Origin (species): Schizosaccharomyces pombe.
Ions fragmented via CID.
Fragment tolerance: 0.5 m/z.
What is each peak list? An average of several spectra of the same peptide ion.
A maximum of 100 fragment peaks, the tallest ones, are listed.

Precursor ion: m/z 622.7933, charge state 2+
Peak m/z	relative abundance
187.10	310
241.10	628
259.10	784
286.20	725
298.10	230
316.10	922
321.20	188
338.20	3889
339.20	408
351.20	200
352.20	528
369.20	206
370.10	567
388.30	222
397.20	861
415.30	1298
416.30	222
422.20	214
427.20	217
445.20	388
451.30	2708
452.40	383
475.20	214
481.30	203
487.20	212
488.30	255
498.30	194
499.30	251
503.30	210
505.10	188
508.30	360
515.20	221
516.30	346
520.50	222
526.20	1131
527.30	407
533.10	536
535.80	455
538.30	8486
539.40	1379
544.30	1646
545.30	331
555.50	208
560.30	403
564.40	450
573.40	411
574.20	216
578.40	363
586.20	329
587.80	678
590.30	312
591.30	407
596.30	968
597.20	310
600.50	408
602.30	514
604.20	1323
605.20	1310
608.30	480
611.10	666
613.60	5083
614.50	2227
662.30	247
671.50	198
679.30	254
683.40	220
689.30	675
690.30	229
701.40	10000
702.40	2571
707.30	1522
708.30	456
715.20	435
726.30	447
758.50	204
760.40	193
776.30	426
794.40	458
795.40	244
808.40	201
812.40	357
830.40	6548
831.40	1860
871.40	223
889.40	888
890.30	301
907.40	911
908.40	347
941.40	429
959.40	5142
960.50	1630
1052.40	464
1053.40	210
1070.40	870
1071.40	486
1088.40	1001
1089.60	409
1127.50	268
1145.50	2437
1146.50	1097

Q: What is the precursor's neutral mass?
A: Computed: 1243.572 Da. Method: (m/z − 1.00728) × 2.

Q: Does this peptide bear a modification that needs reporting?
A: None.

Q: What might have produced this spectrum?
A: VGEEEYSLYR 99%

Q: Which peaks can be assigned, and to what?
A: 286.20 b3, 321.20 y2-NH3, 338.20 y2, 397.20 b4-H2O, 415.30 b4, 416.30 b4+i, 451.30 y3, 452.40 y3+i, 526.20 b5-H2O, 527.30 b5-H2O+i, 538.30 y4, 539.40 y4+i, 544.30 b5, 545.30 b5+i, 613.60 precursor-H2O²⁺, 679.30 a6, 683.40 y5-H2O, 689.30 b6-H2O, 690.30 b6-H2O+i, 701.40 y5, 702.40 y5+i, 707.30 b6, 708.30 b6+i, 776.30 b7-H2O, 794.40 b7, 795.40 b7+i, 812.40 y6-H2O, 830.40 y6, 831.40 y6+i, 889.40 b8-H2O, 890.30 b8-H2O+i, 907.40 b8, 908.40 b8+i, 941.40 y7-H2O, 959.40 y7, 960.50 y7+i, 1052.40 b9-H2O, 1053.40 b9-H2O+i, 1070.40 b9, 1088.40 y8, 1089.60 y8+i, 1127.50 y9-H2O, 1145.50 y9, 1146.50 y9+i

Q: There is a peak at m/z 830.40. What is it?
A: m/z 830.40 represents y6, namely the last 6 residues (EYSLYR), charge 1+.

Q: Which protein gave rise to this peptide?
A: 10 kDa heat shock protein, mitochondrial (hsp10, O59804), residues 85 to 94.